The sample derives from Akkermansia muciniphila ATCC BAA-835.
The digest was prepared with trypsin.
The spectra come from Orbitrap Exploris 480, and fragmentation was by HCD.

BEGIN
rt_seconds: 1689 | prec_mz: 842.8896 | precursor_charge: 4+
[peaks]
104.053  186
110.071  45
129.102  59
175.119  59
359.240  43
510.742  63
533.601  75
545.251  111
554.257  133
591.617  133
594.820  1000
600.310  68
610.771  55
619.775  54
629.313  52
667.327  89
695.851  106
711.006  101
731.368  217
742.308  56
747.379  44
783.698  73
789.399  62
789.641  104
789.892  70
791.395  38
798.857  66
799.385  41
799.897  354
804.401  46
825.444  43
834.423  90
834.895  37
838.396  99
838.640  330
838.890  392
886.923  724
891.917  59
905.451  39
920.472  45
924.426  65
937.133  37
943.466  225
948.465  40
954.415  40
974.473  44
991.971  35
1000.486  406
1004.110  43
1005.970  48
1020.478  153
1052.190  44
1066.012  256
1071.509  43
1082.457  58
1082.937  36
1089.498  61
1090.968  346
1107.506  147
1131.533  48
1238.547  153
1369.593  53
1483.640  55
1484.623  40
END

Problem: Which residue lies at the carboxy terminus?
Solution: The residue is arginine (R).

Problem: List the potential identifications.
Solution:
#1 GTIRGDFGTDSMMNIC(pam)HASDSRESAAVELAR (90%)

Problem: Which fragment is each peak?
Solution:
104.053	immonium M
110.071	immonium H
175.119	y1
359.240	y3
510.742	b10²⁺
533.601	y15³⁺
545.251	b11-H2O²⁺
554.257	b11²⁺
591.617	y16³⁺
594.820	y11²⁺
600.310	b6
610.771	b12-H2O²⁺
619.775	b12²⁺
629.313	y17³⁺
667.327	y18³⁺
695.851	y13²⁺
711.006	y19³⁺
731.368	y14²⁺
747.379	b7
783.698	y21³⁺
798.857	b15²⁺
799.897	y15²⁺
804.401	b8
838.396	precursor-H2O⁴⁺
838.640	precursor-NH3⁴⁺
838.890	precursor-NH3⁴⁺ M+1
886.923	y16²⁺
905.451	b9
943.466	y17²⁺
954.415	b17²⁺
991.971	y18-NH3²⁺
1000.486	y18²⁺
1004.110	b28³⁺
1020.478	b10
1066.012	y19²⁺
1082.457	b20-NH3²⁺
1089.498	b11-H2O
1090.968	b20²⁺
1107.506	b11
1131.533	y20²⁺
1238.547	b12
1369.593	b13
1483.640	b14

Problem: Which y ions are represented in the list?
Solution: y1, y3, y11, y13, y14, y15, y16, y17, y18, y19, y20 and y21.